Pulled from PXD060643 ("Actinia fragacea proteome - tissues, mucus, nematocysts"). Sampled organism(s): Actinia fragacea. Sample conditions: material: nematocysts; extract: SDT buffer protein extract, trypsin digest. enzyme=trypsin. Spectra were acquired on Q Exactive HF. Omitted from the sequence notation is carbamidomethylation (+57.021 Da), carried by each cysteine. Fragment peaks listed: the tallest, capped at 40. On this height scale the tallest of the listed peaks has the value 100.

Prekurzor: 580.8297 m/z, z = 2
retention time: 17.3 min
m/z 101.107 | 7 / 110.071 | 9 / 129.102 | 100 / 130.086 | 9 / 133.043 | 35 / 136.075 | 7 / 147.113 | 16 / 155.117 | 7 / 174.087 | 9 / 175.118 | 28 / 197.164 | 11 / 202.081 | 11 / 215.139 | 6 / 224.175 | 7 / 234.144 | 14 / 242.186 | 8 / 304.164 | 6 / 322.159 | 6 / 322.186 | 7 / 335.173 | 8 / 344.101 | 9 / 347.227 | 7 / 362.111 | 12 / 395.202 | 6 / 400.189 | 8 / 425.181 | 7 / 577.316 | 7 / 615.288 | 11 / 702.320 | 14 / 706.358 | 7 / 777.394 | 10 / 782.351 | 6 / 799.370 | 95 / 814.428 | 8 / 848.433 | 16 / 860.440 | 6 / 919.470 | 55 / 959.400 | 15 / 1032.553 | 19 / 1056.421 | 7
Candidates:
1. KITENVELSK | very high, 98%
PTMs: none | Formula: C50H89N13O18 | Mass error: -0.0 ppm | Share of listed intensity explained: 39% | Bonds covered: 5 of 9 | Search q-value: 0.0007 | Protein: Uncharacterized protein LOC116302132 (LOC116302132, A0A6P8IJX3) | Protein positions: 1328-1337
Assignments:
m/z 101.107 | 7 (a1) / 110.071 | 9 (?) / 129.102 | 100 (y1-H2O) / 130.086 | 9 (y1-NH3) / 133.043 | 35 (?) / 136.075 | 7 (?) / 147.113 | 16 (y1) / 155.117 | 7 (?) / 174.087 | 9 (?) / 175.118 | 28 (?) / 197.164 | 11 (?) / 202.081 | 11 (?) / 215.139 | 6 (?) / 224.175 | 7 (b2-H2O) / 234.144 | 14 (y2) / 242.186 | 8 (b2) / 304.164 | 6 (?) / 322.159 | 6 (?) / 322.186 | 7 (?) / 335.173 | 8 (?) / 344.101 | 9 (?) / 347.227 | 7 (y3) / 362.111 | 12 (?) / 395.202 | 6 (?) / 400.189 | 8 (?) / 425.181 | 7 (?) / 577.316 | 7 (?) / 615.288 | 11 (?) / 702.320 | 14 (?) / 706.358 | 7 (?) / 777.394 | 10 (?) / 782.351 | 6 (?) / 799.370 | 95 (?) / 814.428 | 8 (b7) / 848.433 | 16 (?) / 860.440 | 6 (?) / 919.470 | 55 (y8) / 959.400 | 15 (?) / 1032.553 | 19 (y9) / 1056.421 | 7 (?)